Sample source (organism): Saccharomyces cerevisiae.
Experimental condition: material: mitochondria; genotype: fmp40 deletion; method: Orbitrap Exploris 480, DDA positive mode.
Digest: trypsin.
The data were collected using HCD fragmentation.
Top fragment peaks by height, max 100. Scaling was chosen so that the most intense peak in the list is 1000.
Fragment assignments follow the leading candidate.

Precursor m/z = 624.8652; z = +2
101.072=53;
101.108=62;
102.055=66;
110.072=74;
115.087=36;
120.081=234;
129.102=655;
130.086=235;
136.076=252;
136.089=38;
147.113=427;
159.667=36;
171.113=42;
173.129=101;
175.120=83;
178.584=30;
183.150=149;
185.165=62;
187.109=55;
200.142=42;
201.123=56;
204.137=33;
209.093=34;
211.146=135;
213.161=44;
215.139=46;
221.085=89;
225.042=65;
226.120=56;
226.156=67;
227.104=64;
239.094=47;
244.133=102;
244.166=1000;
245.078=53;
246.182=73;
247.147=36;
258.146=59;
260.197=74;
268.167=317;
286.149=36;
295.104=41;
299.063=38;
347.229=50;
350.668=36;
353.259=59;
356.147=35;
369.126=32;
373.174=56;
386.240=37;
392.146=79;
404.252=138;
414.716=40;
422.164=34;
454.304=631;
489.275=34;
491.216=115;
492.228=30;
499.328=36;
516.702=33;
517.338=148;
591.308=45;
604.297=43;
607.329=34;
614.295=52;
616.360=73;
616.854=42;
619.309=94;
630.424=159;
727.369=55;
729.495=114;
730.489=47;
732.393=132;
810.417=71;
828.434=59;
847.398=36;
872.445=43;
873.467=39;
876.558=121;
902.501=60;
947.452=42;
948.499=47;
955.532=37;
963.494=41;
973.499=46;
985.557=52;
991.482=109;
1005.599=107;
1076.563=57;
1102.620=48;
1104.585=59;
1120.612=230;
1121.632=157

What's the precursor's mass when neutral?
1247.716 Da, calculated as (m/z − 1.00728) × 2.

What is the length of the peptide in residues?
Residues: 11.

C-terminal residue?
Residue: lysine (K).

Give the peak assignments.
y1 +K 147.113, y2 +V 246.182, y3 +T 347.229, y4 +G 404.252, y5 +L 517.338, y6 +I 630.424, y7 +V 729.495, y8 +F 876.558, y9 +E 1005.599, y10 +D 1120.612, b2 +KD 244.133, b3 +E 373.174, b5 +FV 619.309, b6 +I 732.393, b8 +LG 902.501, b10 +TV 1102.620, y1-H2O 129.102, y1-NH3 130.086, y4-H2O 386.240, y5-H2O 499.328, b2-H2O 226.120, b2-NH3 227.104, b3-NH3 356.147, a1 101.108, prec-NH3(2+) 616.360, int(GTV) 258.146, int(DEF) 392.146, int(EFVI) 489.275, int(DEFV) 491.216, imm. E 102.055, imm. F 120.081

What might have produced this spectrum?
KDEFVILGTVK
Certainty: 0.99
Other candidates: none close